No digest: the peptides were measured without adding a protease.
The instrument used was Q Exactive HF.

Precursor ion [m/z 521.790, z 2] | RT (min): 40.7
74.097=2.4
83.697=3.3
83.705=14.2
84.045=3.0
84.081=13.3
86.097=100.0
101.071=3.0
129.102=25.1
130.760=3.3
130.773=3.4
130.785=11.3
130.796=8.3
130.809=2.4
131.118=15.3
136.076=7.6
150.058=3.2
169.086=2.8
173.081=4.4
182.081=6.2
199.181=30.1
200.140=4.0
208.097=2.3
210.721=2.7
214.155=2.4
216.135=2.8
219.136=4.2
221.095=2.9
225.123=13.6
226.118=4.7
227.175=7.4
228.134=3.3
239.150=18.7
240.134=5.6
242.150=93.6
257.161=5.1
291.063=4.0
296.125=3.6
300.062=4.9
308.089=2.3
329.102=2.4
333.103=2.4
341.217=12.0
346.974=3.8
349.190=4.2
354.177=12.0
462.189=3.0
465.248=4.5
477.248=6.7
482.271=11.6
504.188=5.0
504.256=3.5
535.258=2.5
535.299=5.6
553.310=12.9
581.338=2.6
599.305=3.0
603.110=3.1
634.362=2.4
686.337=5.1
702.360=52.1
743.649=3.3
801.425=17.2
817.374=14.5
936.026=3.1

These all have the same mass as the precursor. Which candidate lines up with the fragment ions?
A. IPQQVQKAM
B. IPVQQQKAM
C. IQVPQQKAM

Pick C, IQVPQQKAM. Matched ions (b and y): 5 for A, 5 for B and 9 for C.

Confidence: 99%
What each peak is: 86.10 immonium L/I | 242.15 b2 | 702.36 y6 | 801.43 y7 | 225.12 b2-NH3 | 84.08 immonium K-NH3 | 553.31 int PQQKA | 341.22 b3 | 354.18 int PQQ | 482.27 int PQQK | 477.25 y4 | 257.16 int QK | 226.12 int PQ | 465.25 y8++ | 349.19 y3 | 200.14 int KA | 228.13 int QV | 150.06 y1 | 84.05 immonium Q-NH3 | 101.07 immonium Q | 221.10 y2 | 214.16 a2